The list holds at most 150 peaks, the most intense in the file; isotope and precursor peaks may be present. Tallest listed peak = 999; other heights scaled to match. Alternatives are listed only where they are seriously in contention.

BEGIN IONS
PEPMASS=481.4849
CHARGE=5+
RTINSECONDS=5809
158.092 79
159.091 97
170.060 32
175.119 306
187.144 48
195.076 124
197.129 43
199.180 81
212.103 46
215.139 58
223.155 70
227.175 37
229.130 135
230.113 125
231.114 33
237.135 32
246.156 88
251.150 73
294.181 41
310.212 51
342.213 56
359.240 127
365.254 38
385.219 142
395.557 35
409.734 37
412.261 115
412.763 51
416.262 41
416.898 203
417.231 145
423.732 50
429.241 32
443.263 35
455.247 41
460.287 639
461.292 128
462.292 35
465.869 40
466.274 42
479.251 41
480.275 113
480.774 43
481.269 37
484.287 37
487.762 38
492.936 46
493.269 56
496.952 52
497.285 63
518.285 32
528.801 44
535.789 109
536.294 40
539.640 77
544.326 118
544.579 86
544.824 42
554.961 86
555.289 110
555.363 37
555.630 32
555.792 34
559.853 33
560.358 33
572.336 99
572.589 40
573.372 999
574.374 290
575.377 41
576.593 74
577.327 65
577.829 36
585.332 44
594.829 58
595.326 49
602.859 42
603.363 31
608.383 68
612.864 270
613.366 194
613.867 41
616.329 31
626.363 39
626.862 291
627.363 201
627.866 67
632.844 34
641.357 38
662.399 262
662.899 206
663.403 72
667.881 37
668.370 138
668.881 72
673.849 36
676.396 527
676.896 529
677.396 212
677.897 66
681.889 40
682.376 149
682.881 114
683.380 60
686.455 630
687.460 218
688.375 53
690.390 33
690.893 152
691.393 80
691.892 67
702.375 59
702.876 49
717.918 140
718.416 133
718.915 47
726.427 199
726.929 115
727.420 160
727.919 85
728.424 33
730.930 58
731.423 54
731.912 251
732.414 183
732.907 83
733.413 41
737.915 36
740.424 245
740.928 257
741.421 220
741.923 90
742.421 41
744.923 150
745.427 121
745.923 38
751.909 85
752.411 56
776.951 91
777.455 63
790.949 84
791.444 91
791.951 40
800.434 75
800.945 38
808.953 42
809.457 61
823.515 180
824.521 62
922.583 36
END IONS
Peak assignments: 175.12: y_1 +R, 246.16: y_2 +A, 359.24: y_3 +L, 460.29: y_4 +T, 573.37: y_5 +L, 686.46: y_6 +L, 823.52: y_7 +H, 412.26: y_7++, 922.58: y_8 +V, 559.85: y_10++ +PV, 608.38: y_11++ +P, 230.11: b_2 +TQ, 594.83: b_10++, 429.24: b_11+++ +P, 790.95: b_14++ +PVV, 158.09: y_1-NH3, 229.13: y_2-NH3, 342.21: y_3-NH3, 443.26: y_4-NH3, 555.36: y_5-H2O, 212.10: b_2-H2O, 294.18: internal PPV, 231.11: b_2 isotope, 412.76: y_7++ isotope, 461.29: y_4 isotope, 462.29: y_4 2nd isotope, 560.36: y_10++ isotope, 574.37: y_5 isotope, 575.38: y_5 2nd isotope, 595.33: b_10++ isotope, 687.46: y_6 isotope, 791.44: b_14++ isotope, 791.95: b_14++ 2nd isotope, 824.52: y_7 isotope
Assignment: TQFSGLRRELPPVVHLLTLAR [0.99]
Monoisotopic mass: 2402.3910 Da | Mass error: -1.2 ppm | Explained intensity: 32% | Bonds covered: 11 of 20 | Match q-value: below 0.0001 | Protein's organism: Equus caballus | Precursor neutral mass: 2402.388 Da | Residues the ladder does not order: T1-Q2, F3-L10, P12-V13

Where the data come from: Material from Equus caballus was analysed. For digestion, trypsin was used. Fragment ions were generated by HCD.